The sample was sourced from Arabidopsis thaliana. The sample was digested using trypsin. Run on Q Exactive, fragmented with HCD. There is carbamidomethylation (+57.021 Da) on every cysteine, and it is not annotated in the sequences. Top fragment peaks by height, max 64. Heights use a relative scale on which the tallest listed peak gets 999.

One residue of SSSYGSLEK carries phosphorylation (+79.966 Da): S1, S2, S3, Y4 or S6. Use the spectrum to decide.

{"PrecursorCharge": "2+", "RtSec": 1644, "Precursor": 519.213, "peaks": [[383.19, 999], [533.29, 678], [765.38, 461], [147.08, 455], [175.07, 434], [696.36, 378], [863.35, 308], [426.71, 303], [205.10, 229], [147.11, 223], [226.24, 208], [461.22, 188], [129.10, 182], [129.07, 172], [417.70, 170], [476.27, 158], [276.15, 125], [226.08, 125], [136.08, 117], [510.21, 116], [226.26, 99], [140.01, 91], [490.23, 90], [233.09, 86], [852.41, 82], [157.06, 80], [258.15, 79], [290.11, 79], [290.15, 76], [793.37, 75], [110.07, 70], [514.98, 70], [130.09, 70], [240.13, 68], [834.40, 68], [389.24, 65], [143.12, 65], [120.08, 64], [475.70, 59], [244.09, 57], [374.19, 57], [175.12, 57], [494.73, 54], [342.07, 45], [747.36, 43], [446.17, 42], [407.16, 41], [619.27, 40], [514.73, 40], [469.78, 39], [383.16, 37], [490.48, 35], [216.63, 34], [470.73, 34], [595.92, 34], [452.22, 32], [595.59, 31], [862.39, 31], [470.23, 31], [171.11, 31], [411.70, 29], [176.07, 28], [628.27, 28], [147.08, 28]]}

The ion evidence from b2 at 175.07 and y7 at 863.35 matches a modified S3 and not a modification on S2. What is seen for b3 at 342.07 and y6 at 696.36 fits S3 and does not fit Y4. It is S3, and not S1, that fits b2 at 175.07, y8(2+) at 475.70 and y7 at 863.35. The modification sits at S3, so the peptide is SSS[Phospho]YGSLEK.

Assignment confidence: high
What each peak is: {"y7-H3PO4(2+)": 383.19, "y5": 533.29, "y7-H3PO4": 765.38, "a2": 147.08, "b2": 175.07, "y6": 696.36, "y7": 863.35, "y8-H3PO4(2+)": 426.71, "y1": 147.11, "y1-H2O": 129.10, "y4": 476.27, "y2": 276.15, "Y immonium": 136.08, "parent-H2O(2+)": 510.21, "y8-H3PO4": 852.41, "b2-H2O": 157.06, "y2-H2O": 258.15, "y1-NH3": 130.09, "y3": 389.24, "y8(2+)": 475.70, "b3-H3PO4": 244.09, "b3": 342.07, "b4-H3PO4": 407.16, "parent-H3PO4(2+) 13C": 470.73, "parent-H3PO4(2+)": 470.23}